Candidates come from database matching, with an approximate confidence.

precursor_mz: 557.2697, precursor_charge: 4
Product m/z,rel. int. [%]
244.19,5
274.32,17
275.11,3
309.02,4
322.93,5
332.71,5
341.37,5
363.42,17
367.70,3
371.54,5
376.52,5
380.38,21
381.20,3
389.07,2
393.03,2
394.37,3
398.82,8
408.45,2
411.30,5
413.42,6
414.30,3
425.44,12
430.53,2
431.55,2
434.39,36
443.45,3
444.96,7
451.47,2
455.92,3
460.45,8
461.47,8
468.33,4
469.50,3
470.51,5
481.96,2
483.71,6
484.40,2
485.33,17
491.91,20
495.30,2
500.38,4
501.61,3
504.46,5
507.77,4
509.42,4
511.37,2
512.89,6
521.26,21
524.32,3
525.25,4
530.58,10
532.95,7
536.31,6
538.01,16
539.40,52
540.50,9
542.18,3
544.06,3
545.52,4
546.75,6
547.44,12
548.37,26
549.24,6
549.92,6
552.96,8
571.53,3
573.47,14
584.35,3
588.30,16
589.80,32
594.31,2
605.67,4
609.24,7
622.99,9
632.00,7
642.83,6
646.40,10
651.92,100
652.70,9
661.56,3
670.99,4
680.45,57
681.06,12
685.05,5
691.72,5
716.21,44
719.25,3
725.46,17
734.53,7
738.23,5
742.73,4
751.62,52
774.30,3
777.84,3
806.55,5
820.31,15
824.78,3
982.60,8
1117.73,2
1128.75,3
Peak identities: 274.32 -> y2, 460.45 -> y4, 588.30 -> y5, 725.46 -> y6, 363.42 -> y6^2+, 398.82 -> y7^2+, 434.39 -> y8^2+, 982.60 -> y9, 491.91 -> y9^2+, 380.38 -> b4^2+, 538.01 -> b7^2+, 573.47 -> b8^2+, 622.99 -> b9^2+, 680.45 -> b10^2+, 716.21 -> b11^2+, 751.62 -> b12^2+, 820.31 -> b13^2+, 589.80 -> b14^3+, 651.92 -> b16^3+, 552.96 -> precursor-H2O^4+
Candidates, best first: {"[TMT6plex]-REEDEEGAVN[Deamidated]AAHQGEVR": 0.99}
Modified residues: a TMT 6/10/11-plex tag on the N-terminus and deamidation on N10; Chemical formula: C87[13C]4H145N28[15N]O36; Mass error: -0.7 ppm; Intensity explained: 52%; Backbone bonds with an ion: 10 of 17; Source protein: Versican core protein (Vcan, E9PYH0); Location: 1694-1711; Species: Mus musculus

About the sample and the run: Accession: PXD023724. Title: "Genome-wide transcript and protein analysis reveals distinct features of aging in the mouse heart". The sample under study is from Mus musculus. Cross-sectional aging study of hearts from genetically diverse Diversity Outbred mice at 6, 12 and 18 months of age, combining transcriptome and TMT proteome data to find age-related changes and genetic loci modulating them. Ten mice of mixed age and sex were labelled per TMT 10-plex batch, and each batch was fractionated. Conditions of this sample: strain: Diversity Outbred; material: heart; mixed in run: 10 mice of ages 6, 12 and 18 months, both sexes. Proteolytic enzyme: trypsin. Instrument: Orbitrap Fusion, CID. Fragment m/z values are accurate only to about 0.5.